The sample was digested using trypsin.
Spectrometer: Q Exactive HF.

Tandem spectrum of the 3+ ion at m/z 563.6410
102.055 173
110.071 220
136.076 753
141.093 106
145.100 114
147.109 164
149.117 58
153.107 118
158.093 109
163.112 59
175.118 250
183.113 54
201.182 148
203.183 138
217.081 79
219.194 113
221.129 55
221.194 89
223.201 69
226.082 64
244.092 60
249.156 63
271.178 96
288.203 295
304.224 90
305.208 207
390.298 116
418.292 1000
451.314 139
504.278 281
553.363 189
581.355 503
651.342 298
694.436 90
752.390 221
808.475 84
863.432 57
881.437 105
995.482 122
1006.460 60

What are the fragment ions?
175.118 -> y(1), 288.203 -> y(2), 504.278 -> y(4), 651.342 -> y(5), 752.390 -> y(6), 881.437 -> y(7), 995.482 -> y(8), 418.292 -> b(1), 581.355 -> b(2), 694.436 -> b(3), 808.475 -> b(4), 158.093 -> y(1)-NH3, 271.178 -> y(2)-NH3, 863.432 -> y(7)-H2O, 390.298 -> a(1), 553.363 -> a(2), 217.081 -> SE internal, 226.082 -> NE-H2O internal, 244.092 -> NE internal, 102.055 -> imm. E, 136.076 -> imm. Y

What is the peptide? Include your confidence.
[iTRAQ8plex]-LYLNETFSELR
Reliability: very high, 99%

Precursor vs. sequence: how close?
The mass error is -4.5 ppm, as the calculated m/z is 563.6435.

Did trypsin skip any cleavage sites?
None.

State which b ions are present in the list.
b1, b2, b3 and b4.

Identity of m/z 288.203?
The identity of the m/z 288.203 peak is y(2): the last 2 residues (LR), charge 1+.